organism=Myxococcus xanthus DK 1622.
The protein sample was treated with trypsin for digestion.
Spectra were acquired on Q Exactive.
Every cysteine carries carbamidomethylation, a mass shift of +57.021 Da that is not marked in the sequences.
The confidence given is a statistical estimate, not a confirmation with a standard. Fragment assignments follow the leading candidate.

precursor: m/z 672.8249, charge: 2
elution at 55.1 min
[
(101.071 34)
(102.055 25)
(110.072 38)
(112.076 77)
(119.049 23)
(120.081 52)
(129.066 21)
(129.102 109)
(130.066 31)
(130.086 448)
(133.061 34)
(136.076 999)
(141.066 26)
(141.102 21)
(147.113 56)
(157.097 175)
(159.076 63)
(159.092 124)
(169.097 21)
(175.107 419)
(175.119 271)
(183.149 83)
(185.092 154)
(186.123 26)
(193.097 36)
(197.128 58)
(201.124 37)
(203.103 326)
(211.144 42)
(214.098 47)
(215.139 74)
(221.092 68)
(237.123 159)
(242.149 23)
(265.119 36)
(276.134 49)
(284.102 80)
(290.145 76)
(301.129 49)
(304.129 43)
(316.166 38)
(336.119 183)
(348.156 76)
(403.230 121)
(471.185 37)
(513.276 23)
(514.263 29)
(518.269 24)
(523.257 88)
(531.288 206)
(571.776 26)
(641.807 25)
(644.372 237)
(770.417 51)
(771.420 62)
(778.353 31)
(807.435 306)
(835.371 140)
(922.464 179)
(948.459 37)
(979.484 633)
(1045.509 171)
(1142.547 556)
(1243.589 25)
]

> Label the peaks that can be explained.
175.119 = y1 | 290.145 = y2 | 403.230 = y3 | 531.288 = y4 | 644.372 = y5 | 807.435 = y6 | 922.464 = y7 | 979.484 = y8 | 1142.547 = y9 | 571.776 = y9^2 | 1243.589 = y10 | 203.103 = b2 | 513.276 = y4-H2O | 514.263 = y4-NH3 | 185.092 = b2-H2O | 348.156 = b3-H2O | 175.107 = a2 | 193.097 = internal YG-CO | 221.092 = internal YG | 237.123 = internal TY-CO | 242.149 = internal LQ | 265.119 = internal TY | 336.119 = internal YGD | 101.071 = Q immonium | 136.076 = Y immonium

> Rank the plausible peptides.
  TTYGDYLQLDR	confident, 99%